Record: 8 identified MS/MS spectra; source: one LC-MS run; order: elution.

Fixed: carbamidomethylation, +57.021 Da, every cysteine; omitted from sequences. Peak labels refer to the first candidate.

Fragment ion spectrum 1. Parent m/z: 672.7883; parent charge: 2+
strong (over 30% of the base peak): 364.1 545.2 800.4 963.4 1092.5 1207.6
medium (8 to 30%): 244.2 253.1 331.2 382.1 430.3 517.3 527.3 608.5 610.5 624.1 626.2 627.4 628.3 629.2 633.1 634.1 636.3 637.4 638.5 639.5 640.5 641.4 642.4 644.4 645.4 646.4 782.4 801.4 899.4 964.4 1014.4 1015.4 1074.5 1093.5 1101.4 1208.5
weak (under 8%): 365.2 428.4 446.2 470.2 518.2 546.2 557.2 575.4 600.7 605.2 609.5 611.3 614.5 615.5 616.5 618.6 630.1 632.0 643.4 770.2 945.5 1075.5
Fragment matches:
ion	m/z
y_2	244.2
y_3	331.2
y_4	446.2
y_5	575.4
y_7	800.4
y_8	963.4
y_9	1092.5
y_10	1207.6
b_2	253.1
b_3	382.1
b_4	545.2
b_6	770.2
b_7	899.4
b_8	1014.4
b_9	1101.4
y_4-H2O	428.4
y_5-H2O	557.2
y_7-H2O	782.4
y_8-H2O	945.5
y_9-H2O	1074.5
b_3-H2O	364.1
b_4-H2O	527.3
a_4	517.3
b_3-H2O isotope	365.2
b_4 isotope	546.2
y_7 isotope	801.4
y_8 isotope	964.4
b_8 isotope	1015.4
y_9 isotope	1093.5
y_10 isotope	1208.5
Suggested sequence: HDEYPQEDSPK, confident
PTMs: none; Bonds covered: 8 of 10; Taxon: Trypanosoma cruzi; Stretches of unproven order: P5-Q6, P10-K11

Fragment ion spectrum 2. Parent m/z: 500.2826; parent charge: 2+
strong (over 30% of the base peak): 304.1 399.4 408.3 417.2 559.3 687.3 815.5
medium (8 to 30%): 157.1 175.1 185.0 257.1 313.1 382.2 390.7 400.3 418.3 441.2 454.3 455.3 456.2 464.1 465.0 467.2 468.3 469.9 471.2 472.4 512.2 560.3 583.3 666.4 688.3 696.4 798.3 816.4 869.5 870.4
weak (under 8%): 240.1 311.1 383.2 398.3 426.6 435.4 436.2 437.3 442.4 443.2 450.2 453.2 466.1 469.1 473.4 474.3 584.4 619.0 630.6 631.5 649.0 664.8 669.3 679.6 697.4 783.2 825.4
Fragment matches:
ion	m/z
y_1	175.1
y_2	304.1
y_3	417.2
y_5	559.3
y_6	687.3
y_7	815.5
y_7++	408.3
y_8++	465.0
b_2	185.0
b_3	313.1
b_4	441.2
b_5	512.2
b_6	583.3
b_7	696.4
b_8	825.4
y_4-NH3	471.2
y_6-H2O	669.3
y_7-NH3	798.3
y_7-H2O++	399.4
a_2 or y_1-H2O	157.1
y_3 isotope	418.3
y_5 isotope	560.3
b_6 isotope	584.4
y_6 isotope	688.3
b_7 isotope	697.4
y_7 isotope	816.4
Suggested sequence: ALQQAALER, confident
PTMs: none; Bonds covered: 8 of 8; Taxon: Trypanosoma cruzi; Stretches of unproven order: none

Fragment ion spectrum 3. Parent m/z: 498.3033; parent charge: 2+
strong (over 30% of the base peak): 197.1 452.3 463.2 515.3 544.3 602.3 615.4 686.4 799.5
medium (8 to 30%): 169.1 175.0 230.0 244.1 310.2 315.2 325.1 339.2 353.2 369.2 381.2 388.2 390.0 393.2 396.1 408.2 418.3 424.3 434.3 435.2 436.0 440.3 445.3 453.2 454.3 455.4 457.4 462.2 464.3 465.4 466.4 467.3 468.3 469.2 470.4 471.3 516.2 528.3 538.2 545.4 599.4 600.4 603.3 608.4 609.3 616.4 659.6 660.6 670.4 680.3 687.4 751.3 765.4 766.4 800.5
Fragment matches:
ion	m/z
y_1	175.0
y_3	388.2
y_5	544.3
y_6	615.4
y_7	686.4
y_8	799.5
b_2	197.1
b_3	310.2
b_4	381.2
b_5	452.3
b_7	608.4
b_5-H2O	434.3
a_2	169.1
a_4	353.2
y_5 isotope	545.4
y_6 isotope	616.4
y_7 isotope	687.4
y_8 isotope	800.5
Suggested sequence: PVIAAGVVNR, confident
PTMs: none; Bonds covered: 6 of 9; Taxon: Trypanosoma cruzi; Stretches of unproven order: P1-V2, G6-V7, V8-N9

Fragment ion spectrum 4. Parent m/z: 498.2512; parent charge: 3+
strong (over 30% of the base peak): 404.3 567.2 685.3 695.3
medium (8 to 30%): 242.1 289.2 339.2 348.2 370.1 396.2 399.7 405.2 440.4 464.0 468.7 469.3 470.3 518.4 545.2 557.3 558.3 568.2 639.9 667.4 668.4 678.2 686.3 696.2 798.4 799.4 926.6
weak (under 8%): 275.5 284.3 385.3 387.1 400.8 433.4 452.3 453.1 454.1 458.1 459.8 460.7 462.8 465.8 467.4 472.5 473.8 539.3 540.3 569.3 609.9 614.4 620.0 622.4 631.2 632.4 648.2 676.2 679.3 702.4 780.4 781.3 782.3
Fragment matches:
ion	m/z
y_2	289.2
y_3	404.3
y_4	567.2
y_5	695.3
y_5++	348.2
y_7++	440.4
y_8++	468.7
y_9++	518.4
y_11++	639.9
b_4	458.1
b_5	557.3
b_6	614.4
b_7	685.3
b_8	798.4
b_8++	399.7
b_9	926.6
b_9++	464.0
b_10++	545.2
y_3-NH3	387.1
y_5-NH3	678.2
b_5-H2O	539.3
b_8-H2O	780.4
y_3 isotope	405.2
b_5 isotope	558.3
y_4 isotope	568.2
y_5-NH3 isotope	679.3
b_7 isotope	686.3
y_5 isotope	696.2
b_8 isotope	799.4
Suggested sequence: LTDQVGALQYDNR, confident
PTMs: none; Bonds covered: 9 of 12; Taxon: Trypanosoma cruzi; Stretches of unproven order: L1-T2, D3-Q4, N12-R13

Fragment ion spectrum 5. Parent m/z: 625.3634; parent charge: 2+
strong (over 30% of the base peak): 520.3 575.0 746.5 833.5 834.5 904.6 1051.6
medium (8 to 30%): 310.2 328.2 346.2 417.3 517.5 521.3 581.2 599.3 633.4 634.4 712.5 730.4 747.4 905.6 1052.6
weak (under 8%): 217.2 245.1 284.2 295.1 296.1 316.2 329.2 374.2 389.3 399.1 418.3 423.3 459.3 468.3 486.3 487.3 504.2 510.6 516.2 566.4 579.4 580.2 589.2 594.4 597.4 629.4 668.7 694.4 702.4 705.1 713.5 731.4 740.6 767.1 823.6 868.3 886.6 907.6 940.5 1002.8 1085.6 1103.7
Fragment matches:
ion	m/z
y_2	310.2
y_3	423.3
y_4	520.3
y_5	633.4
y_6	746.5
y_7	833.5
y_8	904.6
y_9	1051.6
y_10++	575.0
b_3	346.2
b_4	417.3
b_5	504.2
b_7	730.4
b_9	940.5
b_10	1103.7
y_8-H2O	886.6
y_9-H2O++	517.5
b_3-H2O	328.2
b_4-H2O	399.1
b_5-H2O	486.3
b_6-H2O	599.3
b_7-H2O	712.5
b_10-H2O	1085.6
a_4	389.3
a_7	702.4
b_4 isotope	418.3
y_4 isotope	521.3
y_5 isotope	634.4
b_7-H2O isotope	713.5
b_7 isotope	731.4
y_6 isotope	747.4
y_7 isotope	834.5
y_8 isotope	905.6
y_9 isotope	1052.6
Suggested sequence: TPFASLLPLYK, confident
PTMs: none; Bonds covered: 10 of 10; Stretches of unproven order: none

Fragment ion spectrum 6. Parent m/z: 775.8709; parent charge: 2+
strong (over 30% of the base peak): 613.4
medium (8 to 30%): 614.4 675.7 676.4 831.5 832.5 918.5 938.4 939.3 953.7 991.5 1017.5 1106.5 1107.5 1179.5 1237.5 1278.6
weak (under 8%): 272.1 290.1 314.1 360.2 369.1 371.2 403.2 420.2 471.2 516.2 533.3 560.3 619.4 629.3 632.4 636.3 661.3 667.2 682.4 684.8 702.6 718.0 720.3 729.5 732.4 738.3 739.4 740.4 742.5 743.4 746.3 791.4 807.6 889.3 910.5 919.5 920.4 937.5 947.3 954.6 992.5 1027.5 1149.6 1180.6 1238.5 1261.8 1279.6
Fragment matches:
ion	m/z
y_2	290.1
y_3	403.2
y_4	516.2
y_5	613.4
y_7	831.5
y_8	991.5
y_9	1106.5
y_10	1237.5
y_10++	619.4
y_11++	675.7
y_12++	740.4
b_3	314.1
b_5	560.3
b_6	720.3
b_7	791.4
b_8	938.4
y_2-H2O	272.1
y_6-H2O	742.5
y_6-NH3	743.4
b_8-H2O	920.4
b_9-H2O	1017.5
y_5 isotope	614.4
y_7 isotope	832.5
b_8 isotope	939.3
y_8 isotope	992.5
y_9 isotope	1107.5
y_10 isotope	1238.5
Suggested sequence: AELMDCAFPLLDR, confident
PTMs: only the fixed ones; Bonds covered: 11 of 12; Taxon: Trypanosoma cruzi; Stretches of unproven order: D12-R13

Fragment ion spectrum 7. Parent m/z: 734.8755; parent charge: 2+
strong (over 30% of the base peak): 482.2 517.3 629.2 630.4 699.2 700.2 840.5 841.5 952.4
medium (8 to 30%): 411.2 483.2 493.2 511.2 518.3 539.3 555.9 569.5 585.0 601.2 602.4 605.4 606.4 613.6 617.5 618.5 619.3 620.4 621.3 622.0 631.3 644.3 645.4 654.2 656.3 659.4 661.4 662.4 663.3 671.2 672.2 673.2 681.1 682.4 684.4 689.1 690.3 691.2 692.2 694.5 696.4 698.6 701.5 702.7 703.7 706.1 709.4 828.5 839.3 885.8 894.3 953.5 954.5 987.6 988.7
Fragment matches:
ion	m/z
y_4	517.3
y_7	840.5
y_8	987.6
b_4	411.2
b_5	482.2
b_6	629.2
b_8	839.3
b_9	952.4
b_5 isotope	483.2
y_4 isotope	518.3
y_7 isotope	841.5
b_9 isotope	953.5
Suggested sequence: (-17.03)-QPSDAFPLILNDR, fairly confident
PTMs: cyclisation to pyroglutamate on the N-terminus; Bonds covered: 5 of 12; Taxon: Trypanosoma cruzi; Stretches of unproven order: Q1-D4, P7-L8, L10-R13

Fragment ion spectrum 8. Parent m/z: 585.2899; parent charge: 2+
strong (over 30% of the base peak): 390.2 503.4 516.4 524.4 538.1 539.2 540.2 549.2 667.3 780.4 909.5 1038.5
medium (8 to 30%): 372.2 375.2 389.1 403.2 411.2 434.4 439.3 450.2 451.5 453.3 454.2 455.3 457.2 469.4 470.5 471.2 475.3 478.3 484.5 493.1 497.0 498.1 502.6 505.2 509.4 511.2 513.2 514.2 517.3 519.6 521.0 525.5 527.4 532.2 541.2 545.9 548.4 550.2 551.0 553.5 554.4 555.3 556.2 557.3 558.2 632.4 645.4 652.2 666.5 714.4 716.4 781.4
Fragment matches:
ion	m/z
y_3	390.2
y_4	503.4
y_5	632.4
b_3	375.2
b_5	667.3
b_6	780.4
b_7	909.5
b_8	1038.5
b_6 isotope	781.4
Suggested sequence: NFLYEIEEL, confident
PTMs: none; Bonds covered: 6 of 8; Taxon: Trypanosoma cruzi; Stretches of unproven order: N1-L3

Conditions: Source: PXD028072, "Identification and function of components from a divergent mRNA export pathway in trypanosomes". The analysed material came from Trypanosoma cruzi Dm28c. Experimental condition: strain: Dm28c; genotype: wild type. Protein digestion was performed with trypsin. Data acquired on LTQ Orbitrap XL ETD. Fragment tolerance: 0.5 m/z.